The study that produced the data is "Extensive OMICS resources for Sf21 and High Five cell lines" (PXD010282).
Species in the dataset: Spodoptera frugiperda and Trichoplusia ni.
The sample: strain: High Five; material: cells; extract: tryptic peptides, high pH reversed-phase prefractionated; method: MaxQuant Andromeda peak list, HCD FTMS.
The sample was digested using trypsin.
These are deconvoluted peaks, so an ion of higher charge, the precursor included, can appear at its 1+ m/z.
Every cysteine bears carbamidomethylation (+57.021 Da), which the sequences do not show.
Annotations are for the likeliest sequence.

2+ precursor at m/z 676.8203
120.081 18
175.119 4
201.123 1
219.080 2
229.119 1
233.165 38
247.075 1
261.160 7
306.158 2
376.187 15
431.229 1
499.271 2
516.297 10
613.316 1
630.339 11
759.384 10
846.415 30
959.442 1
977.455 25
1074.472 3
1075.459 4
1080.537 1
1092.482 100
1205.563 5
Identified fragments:
175.119	y1 +R
306.158	y2 +M
516.297	y4 +PI
630.339	y5 +N
759.384	y6 +E
846.415	y7 +S
977.455	y8 +M
1092.482	y9 +D
1205.563	y10 +I
261.160	b2 +FI
376.187	b3 +D
499.271	y4-NH3
613.316	y5-NH3
959.442	y8-H2O
1074.472	y9-H2O
1075.459	y9-NH3
233.165	a2
201.123	internal ID-CO
219.080	internal MS
229.119	internal ID
247.075	internal DM
120.081	immonium F
Proposed peptide: FIDMSENPIMR
ID confidence: 99%
Modified residues: none; Formula: C58H93N15O18S2; Precursor error: -0.3 ppm; Intensity explained: 99%; Bonds covered: 9 of 10; Residues whose order the peaks leave open: P8-I9